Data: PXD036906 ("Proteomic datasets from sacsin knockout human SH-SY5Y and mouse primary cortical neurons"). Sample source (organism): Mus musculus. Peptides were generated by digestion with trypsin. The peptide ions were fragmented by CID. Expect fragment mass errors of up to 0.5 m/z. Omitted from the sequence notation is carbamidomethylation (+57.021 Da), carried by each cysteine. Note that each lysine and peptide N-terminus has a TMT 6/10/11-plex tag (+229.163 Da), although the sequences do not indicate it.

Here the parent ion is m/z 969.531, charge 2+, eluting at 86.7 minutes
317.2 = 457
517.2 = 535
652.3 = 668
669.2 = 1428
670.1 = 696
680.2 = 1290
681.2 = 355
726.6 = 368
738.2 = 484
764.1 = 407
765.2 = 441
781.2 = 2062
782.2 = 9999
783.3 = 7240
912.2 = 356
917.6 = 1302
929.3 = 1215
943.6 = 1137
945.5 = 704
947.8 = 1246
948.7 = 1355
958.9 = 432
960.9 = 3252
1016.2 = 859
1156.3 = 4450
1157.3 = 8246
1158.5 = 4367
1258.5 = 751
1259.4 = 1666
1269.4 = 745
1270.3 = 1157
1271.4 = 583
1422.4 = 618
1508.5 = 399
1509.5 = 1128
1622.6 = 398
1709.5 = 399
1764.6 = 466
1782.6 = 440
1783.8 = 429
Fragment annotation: 669.2 is y6 | 782.2 is y7 | 1157.3 is y10 | 1258.5 is y11 | 1508.5 is y13 | 517.2 is b3 | 680.2 is b4 | 781.2 is b5 | 1156.3 is b8 | 1269.4 is b9 | 765.2 is y7-NH3 | 1509.5 is a12 | 1622.6 is a13 | 670.1 is y6 13C | 681.2 is b4 13C
Top hit: SISYTPYDLPGNLLR - very high
Formula: C86[13C]4H141N20[15N]O26 | Explained intensity: 51% | Backbone bonds with an ion: 6 of 14 | Protein match: Leucine-rich repeat-containing protein 58 (Lrrc58, Q3UGP9) | Protein positions: 269-283 | Neutral mass: 1937.047 Da